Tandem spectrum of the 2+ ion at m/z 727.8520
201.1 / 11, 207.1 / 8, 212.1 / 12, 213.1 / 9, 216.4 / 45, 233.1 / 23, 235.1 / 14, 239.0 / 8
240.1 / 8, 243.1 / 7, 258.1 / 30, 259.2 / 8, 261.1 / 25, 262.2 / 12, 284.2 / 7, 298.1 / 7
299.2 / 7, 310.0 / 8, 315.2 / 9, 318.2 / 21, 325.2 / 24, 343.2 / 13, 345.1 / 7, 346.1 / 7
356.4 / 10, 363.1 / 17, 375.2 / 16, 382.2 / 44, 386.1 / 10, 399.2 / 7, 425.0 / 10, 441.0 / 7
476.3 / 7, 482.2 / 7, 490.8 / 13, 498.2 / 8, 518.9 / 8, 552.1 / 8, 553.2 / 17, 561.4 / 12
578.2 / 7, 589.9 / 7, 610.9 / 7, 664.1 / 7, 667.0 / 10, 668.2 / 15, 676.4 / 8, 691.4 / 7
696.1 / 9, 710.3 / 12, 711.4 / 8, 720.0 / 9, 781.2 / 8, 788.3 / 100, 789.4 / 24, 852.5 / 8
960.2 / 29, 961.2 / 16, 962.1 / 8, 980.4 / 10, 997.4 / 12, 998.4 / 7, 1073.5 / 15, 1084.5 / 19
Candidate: YAM[+15.9949]IGDPSQTISR (0.99)
Modifications: oxidation on M3
Molecular formula: C61H99N17O22S
Error: +1.6 ppm
Explained intensity: 33%
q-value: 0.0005
Peptide ends: one end was not made by the enzyme
Stretches of unproven order: Y1-A2, S8-Q9, I11-R13
Peak labels:
201.1 / 11 [unassigned], 207.1 / 8 [a2], 212.1 / 12 [unassigned], 213.1 / 9 [unassigned], 216.4 / 45 [unassigned], 233.1 / 23 [unassigned], 235.1 / 14 [b2], 239.0 / 8 [unassigned]
240.1 / 8 [unassigned], 243.1 / 7 [unassigned], 258.1 / 30 [unassigned], 259.2 / 8 [unassigned], 261.1 / 25 [unassigned], 262.2 / 12 [unassigned], 284.2 / 7 [unassigned], 298.1 / 7 [unassigned]
299.2 / 7 [unassigned], 310.0 / 8 [unassigned], 315.2 / 9 [unassigned], 318.2 / 21 [unassigned], 325.2 / 24 [unassigned], 343.2 / 13 [unassigned], 345.1 / 7 [unassigned], 346.1 / 7 [unassigned]
356.4 / 10 [unassigned], 363.1 / 17 [unassigned], 375.2 / 16 [y3], 382.2 / 44 [b3], 386.1 / 10 [unassigned], 399.2 / 7 [unassigned], 425.0 / 10 [unassigned], 441.0 / 7 [unassigned]
476.3 / 7 [y4], 482.2 / 7 [unassigned], 490.8 / 13 [unassigned], 498.2 / 8 [unassigned], 518.9 / 8 [unassigned], 552.1 / 8 [b5], 553.2 / 17 [unassigned], 561.4 / 12 [unassigned]
578.2 / 7 [unassigned], 589.9 / 7 [unassigned], 610.9 / 7 [y11^2+], 664.1 / 7 [unassigned], 667.0 / 10 [unassigned], 668.2 / 15 [unassigned], 676.4 / 8 [unassigned], 691.4 / 7 [y6]
696.1 / 9 [unassigned], 710.3 / 12 [unassigned], 711.4 / 8 [unassigned], 720.0 / 9 [unassigned], 781.2 / 8 [unassigned], 788.3 / 100 [y7], 789.4 / 24 [y7 M+1], 852.5 / 8 [unassigned]
960.2 / 29 [y9], 961.2 / 16 [y9 M+1], 962.1 / 8 [unassigned], 980.4 / 10 [unassigned], 997.4 / 12 [unassigned], 998.4 / 7 [unassigned], 1073.5 / 15 [y10], 1084.5 / 19 [unassigned]

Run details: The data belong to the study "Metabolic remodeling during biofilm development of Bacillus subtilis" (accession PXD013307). The sample was sourced from Bacillus subtilis subsp. subtilis NCIB 3610 = ATCC 6051 = DSM 10. Recorded for this sample: strain: NCIB 3610; material: pellicle biofilm cells; time: 32 h. The digesting enzyme was trypsin. Method used for fragmentation: HCD. The fragment scans are low resolution (about ±0.5 m/z).